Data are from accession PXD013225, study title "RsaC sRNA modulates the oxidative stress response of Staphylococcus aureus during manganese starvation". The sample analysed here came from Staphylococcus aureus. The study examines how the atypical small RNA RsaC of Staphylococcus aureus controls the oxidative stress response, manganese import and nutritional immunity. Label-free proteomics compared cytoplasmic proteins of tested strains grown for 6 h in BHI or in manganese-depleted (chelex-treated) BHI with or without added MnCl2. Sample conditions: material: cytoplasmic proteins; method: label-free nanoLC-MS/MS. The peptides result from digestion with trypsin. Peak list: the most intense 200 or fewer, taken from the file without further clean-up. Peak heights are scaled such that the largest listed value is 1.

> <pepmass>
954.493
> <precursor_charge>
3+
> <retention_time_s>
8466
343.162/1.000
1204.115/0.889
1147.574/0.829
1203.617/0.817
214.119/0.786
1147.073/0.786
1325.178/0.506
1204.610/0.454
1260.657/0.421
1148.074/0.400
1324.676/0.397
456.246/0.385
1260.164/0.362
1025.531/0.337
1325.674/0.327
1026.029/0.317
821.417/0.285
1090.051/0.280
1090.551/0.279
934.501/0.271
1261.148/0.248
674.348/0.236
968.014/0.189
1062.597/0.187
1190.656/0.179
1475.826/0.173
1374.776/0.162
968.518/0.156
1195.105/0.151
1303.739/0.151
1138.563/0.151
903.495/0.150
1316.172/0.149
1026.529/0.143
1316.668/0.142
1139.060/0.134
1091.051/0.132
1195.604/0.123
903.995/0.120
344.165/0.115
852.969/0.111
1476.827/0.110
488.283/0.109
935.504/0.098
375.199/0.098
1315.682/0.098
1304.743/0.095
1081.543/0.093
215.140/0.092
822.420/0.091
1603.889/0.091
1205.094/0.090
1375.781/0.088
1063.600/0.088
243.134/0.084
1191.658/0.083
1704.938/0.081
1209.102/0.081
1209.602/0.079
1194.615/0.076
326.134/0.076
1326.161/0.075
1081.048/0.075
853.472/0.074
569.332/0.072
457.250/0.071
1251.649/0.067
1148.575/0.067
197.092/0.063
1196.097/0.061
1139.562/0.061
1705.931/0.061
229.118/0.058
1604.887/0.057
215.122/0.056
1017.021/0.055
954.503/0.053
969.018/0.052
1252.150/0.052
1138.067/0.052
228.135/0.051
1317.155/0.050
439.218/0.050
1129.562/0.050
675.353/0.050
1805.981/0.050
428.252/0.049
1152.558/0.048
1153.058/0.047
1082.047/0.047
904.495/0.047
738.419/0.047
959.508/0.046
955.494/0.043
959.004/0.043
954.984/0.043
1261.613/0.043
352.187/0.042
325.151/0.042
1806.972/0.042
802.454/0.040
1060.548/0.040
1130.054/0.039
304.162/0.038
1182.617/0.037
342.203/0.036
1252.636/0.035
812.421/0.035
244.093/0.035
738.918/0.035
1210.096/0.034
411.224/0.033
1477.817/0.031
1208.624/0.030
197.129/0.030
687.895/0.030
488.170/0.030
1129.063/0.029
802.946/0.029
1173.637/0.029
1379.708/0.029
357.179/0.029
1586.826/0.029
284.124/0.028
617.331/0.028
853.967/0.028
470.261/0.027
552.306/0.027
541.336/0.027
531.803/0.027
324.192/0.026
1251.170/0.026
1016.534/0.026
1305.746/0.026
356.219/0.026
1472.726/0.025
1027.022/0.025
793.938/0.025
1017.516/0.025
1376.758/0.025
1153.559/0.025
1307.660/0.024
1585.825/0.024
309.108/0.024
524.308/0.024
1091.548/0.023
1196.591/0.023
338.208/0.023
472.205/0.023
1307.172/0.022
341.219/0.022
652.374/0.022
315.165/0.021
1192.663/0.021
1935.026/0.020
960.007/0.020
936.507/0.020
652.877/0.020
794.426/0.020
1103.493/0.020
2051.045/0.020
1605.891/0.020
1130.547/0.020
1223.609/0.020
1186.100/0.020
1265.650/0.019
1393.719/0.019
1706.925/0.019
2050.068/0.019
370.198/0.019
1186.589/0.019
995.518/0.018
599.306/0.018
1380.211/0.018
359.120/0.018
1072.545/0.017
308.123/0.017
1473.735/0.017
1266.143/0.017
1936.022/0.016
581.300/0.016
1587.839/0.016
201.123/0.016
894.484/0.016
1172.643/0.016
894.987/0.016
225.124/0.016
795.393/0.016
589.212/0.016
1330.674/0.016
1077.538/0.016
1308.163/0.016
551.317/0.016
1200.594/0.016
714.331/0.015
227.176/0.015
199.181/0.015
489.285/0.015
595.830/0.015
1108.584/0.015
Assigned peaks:
343.162 b_3
1204.115 y_21²⁺ iso1
1147.574 y_20²⁺ iso1
1203.617 y_21²⁺
214.119 b_2
1147.073 y_20²⁺
1325.178 y_23²⁺ iso1
1204.610 y_21²⁺ iso2
1260.657 y_22²⁺ iso1
1148.074 y_20²⁺ iso2
1324.676 y_23²⁺
456.246 b_4
1260.164 y_22²⁺
1025.531 y_18²⁺
1325.674 y_23²⁺ iso2
1026.029 y_18²⁺ iso1
821.417 y_7
1090.051 y_19²⁺
1090.551 y_19²⁺ iso1
934.501 y_8
1261.148 y_22²⁺ iso2
674.348 y_6
968.014 y_17²⁺
1062.597 y_9
1190.656 y_10
1475.826 y_13
1374.776 y_12
968.518 y_17²⁺ iso1
1195.105 y_21-NH3²⁺
1303.739 y_11
1138.563 y_20-NH3²⁺
903.495 y_16²⁺
1316.172 y_23-H2O²⁺ iso1
1026.529 y_18²⁺ iso2
1316.668 y_23-H2O²⁺ iso2
1139.060 y_20-NH3²⁺ iso1
1091.051 y_19²⁺ iso2
1195.604 y_21-NH3²⁺ iso1
903.995 y_16²⁺ iso1
344.165 b_3 iso1
852.969 y_15²⁺
1476.827 y_13 iso1
488.283 y_4
935.504 y_8 iso1
375.199 y_3
1315.682 y_23-H2O²⁺
1304.743 y_11 iso1
1081.543 y_19-H2O²⁺ iso1
215.140 internal EI-CO
822.420 y_7 iso1
1603.889 y_14
1375.781 y_12 iso1
1063.600 y_9 iso1
243.134 internal EI
1191.658 y_10 iso1
1704.938 y_15
1194.615 y_21-H2O²⁺
326.134 b_3-NH3
1081.048 y_19-H2O²⁺
853.472 y_15²⁺ iso1
569.332 b_5
457.250 b_4 iso1
1251.649 y_22-NH3²⁺
1148.575 y_20²⁺ iso3
197.092 b_2-NH3
1196.097 y_21-NH3²⁺ iso2
1139.562 y_20-NH3²⁺ iso2
1705.931 y_15 iso1
229.118 internal VE
1604.887 y_14 iso1
215.122 b_2 iso1
1017.021 y_18-NH3²⁺
969.018 y_17²⁺ iso2
1252.150 y_22-NH3²⁺ iso1
1138.067 y_20-H2O²⁺
228.135 internal LN
439.218 b_4-NH3
675.353 y_6 iso1
1805.981 y_16
428.252 a_4
1082.047 y_19-H2O²⁺ iso2
904.495 y_16²⁺ iso2
738.419 y_13²⁺
959.508 y_17-H2O²⁺ iso1
959.004 y_17-H2O²⁺
325.151 b_3-H2O
1806.972 y_16 iso1
802.454 y_14²⁺
304.162 y_2
342.203 internal VEI
812.421 b_7
244.093 internal NE
738.918 y_13²⁺ iso1
687.895 y_12²⁺
1173.637 y_10-NH3
357.179 internal LNE
617.331 y_5
853.967 y_15²⁺ iso2
470.261 internal EILN
552.306 b_5-NH3
541.336 a_5
531.803 y_9²⁺
324.192 internal VEI-H2O
1016.534 y_18-H2O²⁺
1305.746 y_11 iso2
356.219 internal EIL
1027.022 y_18²⁺ iso3
793.938 y_14-NH3²⁺
1017.516 y_18-NH3²⁺ iso1
1091.548 y_19²⁺ iso3
1196.591 y_21-NH3²⁺ iso3
338.208 internal EIL-H2O
472.205 internal LNED
341.219 internal ILN
652.374 y_11²⁺
315.165 a_3
1192.663 y_10 iso2
1935.026 y_17
960.007 y_17-H2O²⁺ iso2
936.507 y_8 iso2
652.877 y_11²⁺ iso1
1605.891 y_14 iso2
1706.925 y_15 iso2
2050.068 y_18
359.120 internal NED
1936.022 y_17 iso1
201.123 internal VE-CO
894.484 y_16-H2O²⁺
1172.643 y_10-H2O
894.987 y_16-H2O²⁺ iso1
225.124 internal EI-H2O
795.393 b_7-NH3
551.317 b_5-H2O
227.176 internal IL
199.181 internal IL-CO
489.285 y_4 iso1
595.830 y_10²⁺
Rank 1: NVEILNEDETTQTALQKLFGEIAER [secure, 99%]
Modifications: none; Molecular formula: C123H201N33O45; Share of listed intensity explained: 90%; Protein's organism: Staphylococcus aureus; Residues whose order the peaks leave open: N1-V2, E24-R25